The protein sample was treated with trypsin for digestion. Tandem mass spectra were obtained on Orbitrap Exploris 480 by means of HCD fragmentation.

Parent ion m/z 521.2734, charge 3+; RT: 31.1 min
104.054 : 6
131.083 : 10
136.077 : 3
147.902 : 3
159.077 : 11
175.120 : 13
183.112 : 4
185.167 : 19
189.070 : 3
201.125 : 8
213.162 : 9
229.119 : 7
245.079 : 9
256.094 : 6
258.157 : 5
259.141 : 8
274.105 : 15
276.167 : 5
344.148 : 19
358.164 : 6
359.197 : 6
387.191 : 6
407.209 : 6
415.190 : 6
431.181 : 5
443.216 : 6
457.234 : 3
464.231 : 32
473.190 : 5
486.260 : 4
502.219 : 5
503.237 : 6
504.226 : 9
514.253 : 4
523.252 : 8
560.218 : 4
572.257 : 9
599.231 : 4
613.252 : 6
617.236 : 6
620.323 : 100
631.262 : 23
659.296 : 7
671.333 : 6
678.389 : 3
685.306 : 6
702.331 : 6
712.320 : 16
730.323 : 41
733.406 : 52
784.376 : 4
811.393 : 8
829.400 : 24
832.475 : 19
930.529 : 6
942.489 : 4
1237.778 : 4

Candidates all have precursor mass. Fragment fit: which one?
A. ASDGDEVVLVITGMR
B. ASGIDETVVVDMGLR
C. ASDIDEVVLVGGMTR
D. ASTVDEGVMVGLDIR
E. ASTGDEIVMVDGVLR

The answer is C. The b and y ion matches total 4 for A, 2 for B, 15 for C, 3 for D and 2 for E.

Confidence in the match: high, 99%
Peak labels: immonium M = 104.054, a2 = 131.083, b2 = 159.077, y1 = 175.120, int VL-CO = 185.167, int GM = 189.070, int DI-CO = 201.125, int VL = 213.162, int DI = 229.119, int DE = 245.079, b3-H2O = 256.094, y2-H2O = 258.157, y2-NH3 = 259.141, b3 = 274.105, y2 = 276.167, int DID = 344.148, int IDE = 358.164, a4 = 359.197, b4 = 387.191, y3 = 407.209, int SDID = 431.181, int DEVV = 443.216, int IDEV = 457.234, y4 = 464.231, int DIDE = 473.190, b5 = 502.219, y5-H2O = 503.237, y5-NH3 = 504.226, b6-H2O = 613.252, y6 = 620.323, b6 = 631.262, a7 = 702.331, b7-H2O = 712.320, b7 = 730.323, y7 = 733.406, b8-H2O = 811.393, b8 = 829.400, y8 = 832.475, b9 = 942.489